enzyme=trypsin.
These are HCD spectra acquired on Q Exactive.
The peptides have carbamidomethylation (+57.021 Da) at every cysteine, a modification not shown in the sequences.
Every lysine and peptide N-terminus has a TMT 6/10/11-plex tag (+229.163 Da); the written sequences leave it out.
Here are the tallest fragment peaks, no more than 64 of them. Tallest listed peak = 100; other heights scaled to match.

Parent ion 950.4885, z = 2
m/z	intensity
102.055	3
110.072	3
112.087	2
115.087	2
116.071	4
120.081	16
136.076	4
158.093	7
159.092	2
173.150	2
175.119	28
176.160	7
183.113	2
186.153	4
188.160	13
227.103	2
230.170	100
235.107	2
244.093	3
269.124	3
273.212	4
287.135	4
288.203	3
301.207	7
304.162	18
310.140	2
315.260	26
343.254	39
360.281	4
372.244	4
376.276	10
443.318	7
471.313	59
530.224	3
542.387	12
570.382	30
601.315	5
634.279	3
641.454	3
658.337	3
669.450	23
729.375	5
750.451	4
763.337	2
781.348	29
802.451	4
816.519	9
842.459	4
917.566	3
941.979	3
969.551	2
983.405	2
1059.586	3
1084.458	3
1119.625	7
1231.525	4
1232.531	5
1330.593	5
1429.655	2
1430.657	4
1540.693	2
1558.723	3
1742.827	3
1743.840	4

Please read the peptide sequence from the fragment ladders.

From precursor m/z 950.4885 and charge 2+, the neutral mass comes to 1898.962 Da.

The y ladder begins at 19.018 (water plus a proton) and is read from the C-terminus:
y1 175.119: +156.101 = R
y2 304.162: +129.043 = E
y(n) 634.279: +330.117 = a gap (residues unknown)
y(n) 781.348: +147.069 = F
y(n) 983.405: +202.057 = a gap that could be D + S
y(n) 1084.458: +101.053 = T
y(n) 1231.525: +147.067 = F
y(n) 1330.593: +99.068 = V
y(n) 1429.655: +99.062 = V
From: last y ion; to: whole peptide (MH+); difference: 470.31 = a gap that could be L/I + Q, after taking off the terminal +229.16

b fragments, read from the N-terminus, starting with one proton (1.007):
b1 343.254: +342.247 = L/I with the terminal +229.16
b2 471.313: +128.059 = Q
b3 570.382: +99.069 = V
b4 669.450: +99.068 = V
b5 816.519: +147.069 = F
b6 917.566: +101.047 = T
b8 1119.625: +202.059 = a gap that could be A + M, or D + S

Together the steps give LQVVFT{202.059}F{330.117}ER, with each open stretch written as its mass. L is written for L/I.

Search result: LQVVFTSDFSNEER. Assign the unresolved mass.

Gap 202.059 -> SD (202.059)
Gap 330.117 -> SNE (330.118)
Whole peptide: calculated 1898.958 Da, measured 1898.962.

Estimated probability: 99%
Assigned peaks: immonium E at 102.055; immonium R-NH3 at 112.087; immonium F at 120.081; y1-NH3+ at 158.093; y1+ at 175.119; cleaved tag at 230.170; internal-FS at 235.107; internal-NE at 244.093; y2-NH3+ at 287.135; y2+ at 304.162; a1+ at 315.260; b1+ at 343.254; a2+ at 443.318; b2+ at 471.313; y4-NH3+ at 530.224; a3+ at 542.387; b3+ at 570.382; y5+ at 634.279; a4+ at 641.454; b4+ at 669.450; y6-H2O+ at 763.337; y6+ at 781.348; b5+ at 816.519; b6+ at 917.566; prec-NH3++ at 941.979; y8+ at 983.405; y9+ at 1084.458; b8+ at 1119.625; y10+ at 1231.525; y10+ iso1 at 1232.531; y11+ at 1330.593; y12+ at 1429.655; y12+ iso1 at 1430.657; y13-NH3+ at 1540.693